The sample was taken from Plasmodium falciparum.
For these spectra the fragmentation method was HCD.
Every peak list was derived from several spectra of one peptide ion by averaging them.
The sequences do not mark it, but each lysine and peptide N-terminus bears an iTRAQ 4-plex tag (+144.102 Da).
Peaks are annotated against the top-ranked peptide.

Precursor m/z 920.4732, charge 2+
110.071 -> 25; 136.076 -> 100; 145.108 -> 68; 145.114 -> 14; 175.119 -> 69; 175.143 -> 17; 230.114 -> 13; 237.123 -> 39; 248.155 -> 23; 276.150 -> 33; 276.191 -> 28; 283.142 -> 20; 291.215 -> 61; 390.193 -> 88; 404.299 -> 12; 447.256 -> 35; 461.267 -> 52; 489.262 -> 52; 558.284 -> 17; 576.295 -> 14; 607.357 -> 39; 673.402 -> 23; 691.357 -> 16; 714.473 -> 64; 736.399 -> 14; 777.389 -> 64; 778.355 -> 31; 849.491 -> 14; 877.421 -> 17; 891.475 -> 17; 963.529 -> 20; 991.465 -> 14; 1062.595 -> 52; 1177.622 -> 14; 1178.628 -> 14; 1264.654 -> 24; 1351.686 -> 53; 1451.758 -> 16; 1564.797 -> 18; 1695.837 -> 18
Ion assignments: {"whole tag": 145.108, "y_1": 175.119, "a_1": 248.155, "b_1": 276.150, "b_2": 390.193, "a_3": 461.267, "b_3": 489.262, "b_4-H2O": 558.284, "b_4": 576.295, "y_5": 607.357, "y_6": 736.399, "b_6": 778.355, "y_7": 849.491, "b_7": 877.421, "y_8": 963.529, "b_8": 991.465, "y_9": 1062.595, "y_10": 1177.622, "y_10 M+1": 1178.628, "y_11": 1264.654, "y_12": 1351.686, "y_14": 1564.797}
Plausible peptides:
* MNVSSDVNIESFVVR	99%
Theoretical neutral mass: 1838.9318 Da; Matched intensity: 56%; Residues whose order the peaks leave open: S11-V14